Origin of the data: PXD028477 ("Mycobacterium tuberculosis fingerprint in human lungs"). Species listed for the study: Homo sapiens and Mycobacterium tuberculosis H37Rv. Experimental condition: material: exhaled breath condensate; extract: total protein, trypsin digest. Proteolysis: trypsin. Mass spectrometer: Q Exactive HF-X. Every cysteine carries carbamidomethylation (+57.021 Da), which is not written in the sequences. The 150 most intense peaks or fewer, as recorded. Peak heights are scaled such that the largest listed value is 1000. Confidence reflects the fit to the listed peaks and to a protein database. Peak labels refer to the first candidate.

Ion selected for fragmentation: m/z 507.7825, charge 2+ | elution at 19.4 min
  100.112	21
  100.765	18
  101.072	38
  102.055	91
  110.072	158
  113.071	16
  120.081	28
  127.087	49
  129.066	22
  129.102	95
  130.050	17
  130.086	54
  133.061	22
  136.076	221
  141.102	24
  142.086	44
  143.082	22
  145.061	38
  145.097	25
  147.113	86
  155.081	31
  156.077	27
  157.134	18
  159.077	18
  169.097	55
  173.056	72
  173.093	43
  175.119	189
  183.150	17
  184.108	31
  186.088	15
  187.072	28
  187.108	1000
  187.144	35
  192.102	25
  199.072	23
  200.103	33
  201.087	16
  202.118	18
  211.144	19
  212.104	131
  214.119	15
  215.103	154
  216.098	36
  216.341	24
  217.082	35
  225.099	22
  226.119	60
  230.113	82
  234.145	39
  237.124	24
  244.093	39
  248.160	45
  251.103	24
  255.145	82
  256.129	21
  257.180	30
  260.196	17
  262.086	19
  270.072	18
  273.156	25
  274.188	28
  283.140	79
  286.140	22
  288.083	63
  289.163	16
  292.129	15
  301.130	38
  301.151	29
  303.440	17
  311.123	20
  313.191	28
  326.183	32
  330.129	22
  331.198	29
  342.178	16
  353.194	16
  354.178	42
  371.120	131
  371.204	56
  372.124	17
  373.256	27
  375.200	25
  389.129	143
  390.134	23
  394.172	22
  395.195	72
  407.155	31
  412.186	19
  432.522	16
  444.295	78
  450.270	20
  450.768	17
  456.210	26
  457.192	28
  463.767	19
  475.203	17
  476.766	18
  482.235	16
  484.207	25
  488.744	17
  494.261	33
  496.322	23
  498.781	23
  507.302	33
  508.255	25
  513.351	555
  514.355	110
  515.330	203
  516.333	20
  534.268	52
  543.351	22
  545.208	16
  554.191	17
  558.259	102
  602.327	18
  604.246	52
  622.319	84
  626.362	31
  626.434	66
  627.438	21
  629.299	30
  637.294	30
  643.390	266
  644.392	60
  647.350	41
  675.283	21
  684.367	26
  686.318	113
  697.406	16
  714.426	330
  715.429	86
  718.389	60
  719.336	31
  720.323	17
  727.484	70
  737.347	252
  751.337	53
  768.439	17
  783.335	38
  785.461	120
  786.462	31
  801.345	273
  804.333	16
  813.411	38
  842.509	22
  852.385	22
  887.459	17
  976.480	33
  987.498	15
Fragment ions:
- a2, 145.061
- b2, 173.056
- y1, 175.119
- y4^2+, 257.180
- b3-18, 270.072
- b3, 288.083
- b4-18, 371.120
- b4-18 iso1, 372.124
- b4, 389.129
- b4 iso1, 390.134
- y8^2+, 450.270
- y8^2+ iso1, 450.768
- b5-18, 484.207
- y4-17, 496.322
- precursor-18^2+, 498.781
- y4, 513.351
- y4 iso1, 514.355
- y5, 626.434
- y5 iso1, 627.438
- y6, 727.484
- y7, 842.509
Candidates:
1) DGDTIPLKR: high
Formula: C43H75N13O15; Calculated mass: 1013.5506 Da; Mass error: -0.1 ppm; Share of listed intensity explained: 19%; Backbone bonds with an ion: 6 of 8; Source protein: Possible Mce-family lipoprotein LprK (Mce-family lipoprotein Mce1E) (lprK, O07417); Position in protein: 136-144; Neutral mass: 1013.550 Da
Likely co-fragmented peptide: DVDGAYM[Oxidation]TK, charge 2, m/z 508.22; its peaks: y1 147.113, b2 215.103, y2 248.160, b3 330.129, y3 395.195, y4 558.259, y5 629.299, y6 686.318, y7 801.345